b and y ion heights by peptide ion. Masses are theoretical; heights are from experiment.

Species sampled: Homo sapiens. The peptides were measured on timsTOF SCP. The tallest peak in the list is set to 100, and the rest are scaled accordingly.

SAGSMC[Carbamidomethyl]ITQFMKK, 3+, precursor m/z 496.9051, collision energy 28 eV
275.208 35 y2
406.248 48 y3
528.272 45 y8 2+
553.317 44 y4
594.201 42 b6
665.819 100 y11 2+
681.375 34 y5
782.423 54 y6
895.507 25 y7
1055.538 20 y8

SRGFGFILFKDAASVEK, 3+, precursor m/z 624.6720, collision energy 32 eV
326.664 24 b6 2+
375.224 32 y3
424.230 77 y8 2+
462.256 51 y4
497.764 100 y9 2+
505.252 10 b5
533.293 50 y5
604.330 77 y6
634.843 67 b11 2+
652.320 65 b6
670.362 70 b12 2+
684.382 65 y12 2+
719.357 64 y7
749.396 32 b14 2+
765.404 74 b7
798.930 50 b15 2+
847.452 49 y8
878.488 27 b8
994.520 19 y9
1025.557 43 b9
1107.604 10 y10

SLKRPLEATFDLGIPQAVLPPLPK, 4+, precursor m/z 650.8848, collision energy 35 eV
244.166 100 y2
276.181 66 y5 2+
485.319 37 b4
498.795 73 b9 2+
530.332 45 y10 2+
551.355 87 y5
664.439 45 y6
686.385 63 b12 2+
695.456 65 b6
714.896 80 b13 2+
771.438 56 b14 2+
824.499 9 b7
962.603 19 y9

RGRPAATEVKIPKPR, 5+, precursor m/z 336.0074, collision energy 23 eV
214.130 86 b2
272.172 100 y2
305.183 83 b6 2+
355.706 65 b7 2+
400.267 52 y3
420.228 24 b8 2+
467.284 63 b4
497.319 77 y4
534.332 65 y9 2+
609.358 61 b6
610.404 53 y5
839.448 40 b8